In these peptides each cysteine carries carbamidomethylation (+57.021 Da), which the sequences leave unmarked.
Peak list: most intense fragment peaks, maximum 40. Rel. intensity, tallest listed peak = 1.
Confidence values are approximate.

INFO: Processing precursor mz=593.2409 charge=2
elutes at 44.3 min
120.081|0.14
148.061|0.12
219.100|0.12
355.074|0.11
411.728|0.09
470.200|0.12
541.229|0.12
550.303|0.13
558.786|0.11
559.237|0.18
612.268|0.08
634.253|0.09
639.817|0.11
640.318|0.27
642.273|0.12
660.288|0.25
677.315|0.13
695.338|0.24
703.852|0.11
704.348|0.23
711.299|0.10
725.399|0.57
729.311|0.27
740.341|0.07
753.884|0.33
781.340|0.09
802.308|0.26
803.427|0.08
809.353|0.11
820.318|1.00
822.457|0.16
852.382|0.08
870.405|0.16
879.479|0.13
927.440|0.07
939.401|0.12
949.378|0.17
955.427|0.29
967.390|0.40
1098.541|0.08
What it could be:
#1 ADDKETCFAE | 0.99
Mods: only the fixed ones
Chemical formula: C48H72N12O21S
Precursor error: +1.4 ppm
Explained intensity: 39%
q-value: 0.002
Protein match: Albumin (ALB, P02768)
Protein positions: 585-594
Organism: Homo sapiens
Order not fixed by the main ion series: A1-E5
Interpreted peaks:
immonium F 120.08
y1+ 148.06
y2+ 219.10
b5-H2O+ 541.23
b5+ 559.24
b6-H2O+ 642.27
b6+ 660.29
b7-H2O+ 802.31
b7+ 820.32
b8-H2O+ 949.38
b8+ 967.39

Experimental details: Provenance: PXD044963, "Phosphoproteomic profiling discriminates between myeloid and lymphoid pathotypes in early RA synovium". The sample material stems from Homo sapiens. Conditions of this sample: material: synovial tissue biopsy; clinical group: rheumatoid arthritis, myeloid pathotype; treatment: none (treatment-naive); extract: total proteome. Proteins were digested with trypsin. Instrument | Q Exactive.